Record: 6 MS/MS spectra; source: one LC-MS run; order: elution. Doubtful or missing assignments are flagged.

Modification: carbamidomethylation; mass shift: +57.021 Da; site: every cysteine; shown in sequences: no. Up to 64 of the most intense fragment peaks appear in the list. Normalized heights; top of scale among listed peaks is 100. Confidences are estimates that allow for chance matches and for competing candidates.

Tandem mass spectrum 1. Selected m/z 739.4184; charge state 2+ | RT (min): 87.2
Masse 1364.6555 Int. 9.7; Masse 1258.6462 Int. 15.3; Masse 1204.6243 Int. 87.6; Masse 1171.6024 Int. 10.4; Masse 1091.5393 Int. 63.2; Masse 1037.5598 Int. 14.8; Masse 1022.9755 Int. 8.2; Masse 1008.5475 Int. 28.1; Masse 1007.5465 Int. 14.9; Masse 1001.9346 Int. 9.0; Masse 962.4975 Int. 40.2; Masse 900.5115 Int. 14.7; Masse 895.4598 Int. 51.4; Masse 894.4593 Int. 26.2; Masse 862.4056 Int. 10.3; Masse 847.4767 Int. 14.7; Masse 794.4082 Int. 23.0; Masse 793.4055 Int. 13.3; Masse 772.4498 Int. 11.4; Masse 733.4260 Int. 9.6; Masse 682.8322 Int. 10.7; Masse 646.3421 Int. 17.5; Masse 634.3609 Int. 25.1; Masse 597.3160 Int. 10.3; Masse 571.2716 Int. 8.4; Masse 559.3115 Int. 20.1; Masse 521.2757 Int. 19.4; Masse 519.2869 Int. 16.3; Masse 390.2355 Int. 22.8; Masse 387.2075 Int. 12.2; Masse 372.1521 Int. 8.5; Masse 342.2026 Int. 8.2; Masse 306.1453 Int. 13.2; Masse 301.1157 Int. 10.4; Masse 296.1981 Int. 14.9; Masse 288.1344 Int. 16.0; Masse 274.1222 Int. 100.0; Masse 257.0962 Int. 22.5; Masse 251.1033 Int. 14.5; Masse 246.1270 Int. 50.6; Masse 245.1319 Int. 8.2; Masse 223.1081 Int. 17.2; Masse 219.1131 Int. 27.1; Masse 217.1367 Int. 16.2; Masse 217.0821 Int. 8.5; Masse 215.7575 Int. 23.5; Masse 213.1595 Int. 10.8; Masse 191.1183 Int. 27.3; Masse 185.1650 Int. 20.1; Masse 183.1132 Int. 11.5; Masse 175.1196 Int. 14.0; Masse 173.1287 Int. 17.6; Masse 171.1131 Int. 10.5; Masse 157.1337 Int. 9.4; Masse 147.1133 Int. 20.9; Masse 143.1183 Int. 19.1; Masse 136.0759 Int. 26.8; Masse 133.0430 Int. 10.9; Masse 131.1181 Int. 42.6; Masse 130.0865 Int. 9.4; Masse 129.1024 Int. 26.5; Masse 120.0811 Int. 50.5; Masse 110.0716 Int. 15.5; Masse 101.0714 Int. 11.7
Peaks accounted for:
  175.12 y1 +R
  772.45 y6
  900.51 y7 +Q
  1037.56 y8 +H
  519.29 y8^2
  342.20 b3 +LDI
  101.07 Imm-Q
  110.07 Imm-H
Candidate: LDIVHQVAIWQR [very likely, 90%]
Theoretical neutral mass: 1476.8201 Da | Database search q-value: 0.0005

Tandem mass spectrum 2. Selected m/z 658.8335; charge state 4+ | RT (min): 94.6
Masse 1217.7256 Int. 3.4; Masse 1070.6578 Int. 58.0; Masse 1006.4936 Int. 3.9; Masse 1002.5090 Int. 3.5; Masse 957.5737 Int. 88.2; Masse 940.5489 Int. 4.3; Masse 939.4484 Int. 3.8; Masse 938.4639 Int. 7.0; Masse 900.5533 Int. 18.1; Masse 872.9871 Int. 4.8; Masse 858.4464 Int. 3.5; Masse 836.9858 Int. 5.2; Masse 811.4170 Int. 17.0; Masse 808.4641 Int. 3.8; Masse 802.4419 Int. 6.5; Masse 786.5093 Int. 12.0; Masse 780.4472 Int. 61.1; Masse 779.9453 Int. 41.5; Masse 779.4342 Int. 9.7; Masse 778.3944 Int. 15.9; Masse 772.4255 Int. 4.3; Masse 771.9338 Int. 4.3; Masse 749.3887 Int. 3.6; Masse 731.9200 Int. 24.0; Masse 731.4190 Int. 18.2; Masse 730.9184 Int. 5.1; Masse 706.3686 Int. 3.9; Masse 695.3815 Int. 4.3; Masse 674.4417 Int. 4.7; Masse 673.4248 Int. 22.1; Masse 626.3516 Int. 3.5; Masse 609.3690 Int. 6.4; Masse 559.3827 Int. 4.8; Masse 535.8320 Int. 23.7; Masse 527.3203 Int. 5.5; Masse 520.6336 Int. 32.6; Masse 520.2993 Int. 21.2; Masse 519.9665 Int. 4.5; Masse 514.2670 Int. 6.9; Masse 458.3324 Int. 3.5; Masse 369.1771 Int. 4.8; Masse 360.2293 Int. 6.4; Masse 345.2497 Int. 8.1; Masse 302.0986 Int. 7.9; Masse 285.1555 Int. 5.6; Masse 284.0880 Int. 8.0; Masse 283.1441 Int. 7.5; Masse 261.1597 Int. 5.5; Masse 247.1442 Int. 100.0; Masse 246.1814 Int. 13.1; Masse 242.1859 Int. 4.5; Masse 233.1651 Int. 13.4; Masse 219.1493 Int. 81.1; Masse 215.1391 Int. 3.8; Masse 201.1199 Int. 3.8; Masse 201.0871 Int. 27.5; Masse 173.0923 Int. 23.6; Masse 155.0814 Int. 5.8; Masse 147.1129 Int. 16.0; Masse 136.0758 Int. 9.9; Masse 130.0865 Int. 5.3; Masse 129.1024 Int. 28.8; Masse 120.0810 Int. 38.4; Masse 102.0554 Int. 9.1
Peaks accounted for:
  147.11 y1 +K
  802.44 y7
  772.43 y13^2
  858.45 y15^2 +GD
  938.46 y16^2 +C
  1002.51 y17^2 +K
  706.37 y18^3 +L
  749.39 y19^3 +E
  778.39 y20^3 +S
  811.42 y21^3 +V
  201.09 b2 +AE
  129.10 y1-18
  130.09 y1-17
  242.19 y2-18
  369.18 b4-18
  173.09 a2
  102.06 Imm-E
Candidate: AEVSELKCGDLEEELKNVTNNLK [very likely, 90%]
Theoretical neutral mass: 2631.3062 Da | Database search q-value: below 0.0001
Probably co-isolated: VFIGNLNTLVVK (2+), giving y2 246.18, b2 247.14, y3 345.25, b3 360.23, y4 458.33, y5 559.38, y6 673.42, y7 786.51, y8 900.55, y9 957.57, y10 1070.66, y11 1217.73

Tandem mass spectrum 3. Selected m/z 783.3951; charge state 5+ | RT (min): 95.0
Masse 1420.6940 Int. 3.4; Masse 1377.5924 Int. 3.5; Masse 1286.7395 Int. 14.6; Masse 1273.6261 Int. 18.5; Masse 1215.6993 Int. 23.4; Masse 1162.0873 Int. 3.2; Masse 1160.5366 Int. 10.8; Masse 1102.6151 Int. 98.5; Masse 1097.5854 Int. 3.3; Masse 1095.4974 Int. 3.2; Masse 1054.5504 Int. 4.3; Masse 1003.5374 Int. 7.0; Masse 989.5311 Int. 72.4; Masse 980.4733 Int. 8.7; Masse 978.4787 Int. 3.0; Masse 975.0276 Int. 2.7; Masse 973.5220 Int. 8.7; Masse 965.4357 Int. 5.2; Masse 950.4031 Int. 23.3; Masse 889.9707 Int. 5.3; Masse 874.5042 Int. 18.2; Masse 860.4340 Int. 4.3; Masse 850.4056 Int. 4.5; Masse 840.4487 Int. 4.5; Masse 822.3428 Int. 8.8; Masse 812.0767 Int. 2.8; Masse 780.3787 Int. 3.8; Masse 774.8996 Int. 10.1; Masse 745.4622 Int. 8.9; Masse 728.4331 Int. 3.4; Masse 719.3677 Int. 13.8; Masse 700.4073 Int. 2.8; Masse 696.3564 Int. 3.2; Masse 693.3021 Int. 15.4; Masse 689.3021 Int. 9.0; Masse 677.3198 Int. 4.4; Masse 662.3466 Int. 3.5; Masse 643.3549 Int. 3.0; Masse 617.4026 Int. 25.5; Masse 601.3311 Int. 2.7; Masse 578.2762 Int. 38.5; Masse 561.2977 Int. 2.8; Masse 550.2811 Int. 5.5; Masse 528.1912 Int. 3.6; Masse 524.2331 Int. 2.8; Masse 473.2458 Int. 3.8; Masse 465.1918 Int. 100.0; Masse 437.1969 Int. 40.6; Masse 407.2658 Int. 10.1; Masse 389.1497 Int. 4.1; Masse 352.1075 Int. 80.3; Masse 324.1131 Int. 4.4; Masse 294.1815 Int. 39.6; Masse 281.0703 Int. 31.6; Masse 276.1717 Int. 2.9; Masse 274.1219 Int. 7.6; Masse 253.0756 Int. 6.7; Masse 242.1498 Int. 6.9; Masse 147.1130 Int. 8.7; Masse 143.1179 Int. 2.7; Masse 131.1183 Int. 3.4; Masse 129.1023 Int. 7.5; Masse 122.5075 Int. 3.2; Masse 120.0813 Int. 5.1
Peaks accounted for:
  473.25 y4
  643.35 y6 +GI
  840.45 y15^2
  889.97 y16^2 +V
  975.03 y18^2 +GI
  1003.54 y19^2 +G
  1097.59 y21^2 +ST
  1162.09 y22^2 +E
  274.12 b2 +IC
  389.15 b3 +D
  1420.69 b26^2
  120.08 Imm-F
Candidate: ICDFSNASKPQTIQESTGGIVEVLHKVDSEGISPNR [very likely, 90%]
Theoretical neutral mass: 3911.9323 Da | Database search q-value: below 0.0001

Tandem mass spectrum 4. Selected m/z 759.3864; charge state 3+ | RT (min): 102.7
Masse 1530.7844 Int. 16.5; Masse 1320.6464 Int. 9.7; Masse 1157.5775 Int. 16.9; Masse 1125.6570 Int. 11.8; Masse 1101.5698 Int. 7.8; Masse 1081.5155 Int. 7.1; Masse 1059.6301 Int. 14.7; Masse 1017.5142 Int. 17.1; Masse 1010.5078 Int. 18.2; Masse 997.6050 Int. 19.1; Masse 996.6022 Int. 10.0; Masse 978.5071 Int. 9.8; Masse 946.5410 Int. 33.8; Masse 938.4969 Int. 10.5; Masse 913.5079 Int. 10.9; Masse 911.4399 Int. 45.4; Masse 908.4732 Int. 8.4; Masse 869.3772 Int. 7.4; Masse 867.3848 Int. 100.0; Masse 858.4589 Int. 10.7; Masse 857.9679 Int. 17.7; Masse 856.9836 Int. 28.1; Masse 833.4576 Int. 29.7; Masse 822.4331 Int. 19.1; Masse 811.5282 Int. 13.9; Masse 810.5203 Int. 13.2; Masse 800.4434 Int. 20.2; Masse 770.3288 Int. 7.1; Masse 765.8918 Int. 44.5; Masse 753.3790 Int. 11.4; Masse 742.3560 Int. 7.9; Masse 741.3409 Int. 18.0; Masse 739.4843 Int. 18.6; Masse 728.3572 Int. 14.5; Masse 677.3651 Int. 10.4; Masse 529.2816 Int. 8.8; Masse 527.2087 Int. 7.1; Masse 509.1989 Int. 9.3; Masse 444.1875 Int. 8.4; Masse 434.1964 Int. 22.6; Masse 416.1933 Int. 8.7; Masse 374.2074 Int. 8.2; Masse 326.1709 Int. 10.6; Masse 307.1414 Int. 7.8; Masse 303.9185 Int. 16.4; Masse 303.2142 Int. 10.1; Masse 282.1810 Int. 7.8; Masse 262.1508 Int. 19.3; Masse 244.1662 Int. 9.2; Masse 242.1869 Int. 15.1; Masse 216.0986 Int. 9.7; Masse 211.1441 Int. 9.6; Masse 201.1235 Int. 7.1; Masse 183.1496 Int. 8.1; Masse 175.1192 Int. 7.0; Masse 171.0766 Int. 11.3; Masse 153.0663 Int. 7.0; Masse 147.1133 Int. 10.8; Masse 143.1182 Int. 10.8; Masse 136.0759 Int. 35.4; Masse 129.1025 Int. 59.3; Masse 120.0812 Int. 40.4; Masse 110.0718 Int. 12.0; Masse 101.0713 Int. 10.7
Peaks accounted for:
  147.11 y1 +K
  303.21 y2 +R
  741.34 y5 +YCD
  911.44 y7 +GL
  1010.51 y8 +V
  1157.58 y9 +F
  1320.65 y10 +Y
  1530.78 y12 +PL
  765.89 y12^2
  822.43 y13^2 +L
  908.47 y15^2 +TA
  216.10 b2 +QS
  129.10 y1-18
  728.36 b8-18
  938.50 b10-18
  1101.57 b11-18
  101.07 a1
  753.38 precursor-18^3
  282.18 internal ALP
  374.21 internal PLY
  677.37 internal PLYFVG
  120.08 Imm-F
  136.08 Imm-Y
Candidate: QSGSTTALPLYFVGLYCDRK [near certain, 99%]
Theoretical neutral mass: 2275.1307 Da | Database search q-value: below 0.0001

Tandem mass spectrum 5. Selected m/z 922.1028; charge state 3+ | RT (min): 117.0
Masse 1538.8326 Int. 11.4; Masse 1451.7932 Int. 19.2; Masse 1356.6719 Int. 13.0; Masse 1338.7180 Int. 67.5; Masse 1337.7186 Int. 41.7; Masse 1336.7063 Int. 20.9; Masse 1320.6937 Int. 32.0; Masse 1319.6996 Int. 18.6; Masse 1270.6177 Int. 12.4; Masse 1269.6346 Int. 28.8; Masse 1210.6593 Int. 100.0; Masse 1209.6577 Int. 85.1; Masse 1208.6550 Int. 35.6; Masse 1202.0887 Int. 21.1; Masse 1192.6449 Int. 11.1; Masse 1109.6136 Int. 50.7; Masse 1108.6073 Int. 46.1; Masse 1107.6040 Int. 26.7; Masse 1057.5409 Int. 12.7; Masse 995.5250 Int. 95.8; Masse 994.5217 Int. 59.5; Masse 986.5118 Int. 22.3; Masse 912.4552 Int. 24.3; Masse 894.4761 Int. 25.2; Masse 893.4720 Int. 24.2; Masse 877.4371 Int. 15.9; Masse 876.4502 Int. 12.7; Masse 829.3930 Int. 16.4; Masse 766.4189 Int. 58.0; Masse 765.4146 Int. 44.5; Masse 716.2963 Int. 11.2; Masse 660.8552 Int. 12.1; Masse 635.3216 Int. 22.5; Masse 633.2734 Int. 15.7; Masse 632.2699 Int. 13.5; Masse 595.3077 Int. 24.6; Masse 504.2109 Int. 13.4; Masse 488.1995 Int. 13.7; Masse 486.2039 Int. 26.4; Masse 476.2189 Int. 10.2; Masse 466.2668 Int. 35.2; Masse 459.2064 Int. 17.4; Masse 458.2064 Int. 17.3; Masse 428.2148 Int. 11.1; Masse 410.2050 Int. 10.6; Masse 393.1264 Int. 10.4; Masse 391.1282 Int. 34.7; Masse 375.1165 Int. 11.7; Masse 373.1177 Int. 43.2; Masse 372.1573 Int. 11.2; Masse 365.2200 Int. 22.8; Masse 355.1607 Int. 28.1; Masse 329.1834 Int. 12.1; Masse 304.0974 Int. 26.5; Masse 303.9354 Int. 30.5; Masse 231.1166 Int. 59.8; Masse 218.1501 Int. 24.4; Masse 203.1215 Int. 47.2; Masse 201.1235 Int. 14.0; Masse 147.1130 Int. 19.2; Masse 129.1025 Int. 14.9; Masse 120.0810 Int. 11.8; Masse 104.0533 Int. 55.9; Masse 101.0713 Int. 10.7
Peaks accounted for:
  147.11 y1 +K
  986.51 y9
  1057.54 y10 +A
  1269.63 y12 +PD
  635.32 y12^2
  1356.67 y13 +S
  829.39 y16^2 +MGL
  1202.09 y22^2
  231.12 b2 +MV
  459.21 b4 +MP
  129.10 y1-18
  877.44 y17-17^2
  203.12 a2
  104.05 Imm-M
  120.08 Imm-F
Candidate: MVMPSWFDLMGLSPDAPEDEAGIKK [very likely, 90%]
Theoretical neutral mass: 2763.2958 Da | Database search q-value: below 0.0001

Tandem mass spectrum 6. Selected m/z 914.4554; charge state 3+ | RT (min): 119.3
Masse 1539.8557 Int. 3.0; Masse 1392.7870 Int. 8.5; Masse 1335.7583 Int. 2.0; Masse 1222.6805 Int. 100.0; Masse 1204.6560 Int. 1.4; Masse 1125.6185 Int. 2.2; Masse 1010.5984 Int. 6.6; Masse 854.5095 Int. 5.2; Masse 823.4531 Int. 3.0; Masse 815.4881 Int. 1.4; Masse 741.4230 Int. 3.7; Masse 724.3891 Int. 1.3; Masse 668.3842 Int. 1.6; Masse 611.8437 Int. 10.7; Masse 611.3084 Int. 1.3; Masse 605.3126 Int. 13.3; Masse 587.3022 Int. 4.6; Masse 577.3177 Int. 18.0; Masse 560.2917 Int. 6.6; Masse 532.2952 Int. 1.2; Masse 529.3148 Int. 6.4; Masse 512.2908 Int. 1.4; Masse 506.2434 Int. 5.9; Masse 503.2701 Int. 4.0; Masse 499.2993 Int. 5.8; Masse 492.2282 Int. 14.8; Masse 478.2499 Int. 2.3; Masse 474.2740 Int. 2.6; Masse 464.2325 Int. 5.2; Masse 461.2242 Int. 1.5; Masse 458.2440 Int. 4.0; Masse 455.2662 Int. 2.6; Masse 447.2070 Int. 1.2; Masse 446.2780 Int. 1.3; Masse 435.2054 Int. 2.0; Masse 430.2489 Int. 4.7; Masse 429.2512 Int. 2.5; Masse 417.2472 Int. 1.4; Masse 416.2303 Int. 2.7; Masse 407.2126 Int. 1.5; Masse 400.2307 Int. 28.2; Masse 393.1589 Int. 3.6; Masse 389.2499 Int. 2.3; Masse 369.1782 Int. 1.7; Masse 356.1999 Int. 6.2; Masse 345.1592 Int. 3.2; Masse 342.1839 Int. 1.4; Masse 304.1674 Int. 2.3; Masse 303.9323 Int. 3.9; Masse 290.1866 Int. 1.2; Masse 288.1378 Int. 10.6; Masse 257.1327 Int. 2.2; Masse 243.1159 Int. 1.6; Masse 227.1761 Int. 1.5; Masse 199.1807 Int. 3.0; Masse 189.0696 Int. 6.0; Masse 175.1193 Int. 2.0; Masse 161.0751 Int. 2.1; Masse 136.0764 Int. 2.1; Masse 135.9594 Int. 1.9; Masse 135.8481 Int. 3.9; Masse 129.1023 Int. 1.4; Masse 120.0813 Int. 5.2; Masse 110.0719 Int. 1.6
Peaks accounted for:
  815.49 y7
  227.18 b2 +II
  129.10 y1-18
  199.18 a2
  110.07 Imm-H
  120.08 Imm-F
  136.08 Imm-Y
Candidate: IITHPSFNDFTFDYDIALLELEK [toss-up, 60%]
Probably co-isolated: GMVFGIPDGVLELVPQR (2+), giving y1 175.12, b2 189.07, b3 288.14, y3 400.23, b4 435.21, b5 492.23, y4 499.30, b6 605.31, y6 741.42, y7 854.51, y9 1010.60, y10 1125.62, y11 1222.68, y12 1335.76, y13 1392.79, y14 1539.86

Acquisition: The origin of the sample is Mus musculus. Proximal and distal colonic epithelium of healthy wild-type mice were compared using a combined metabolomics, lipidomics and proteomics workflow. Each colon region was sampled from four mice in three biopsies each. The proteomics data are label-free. Experimental condition: genotype: wild type; health: healthy. The protease used was trypsin. Instrument: Q Exactive HF-X (fragmentation by HCD).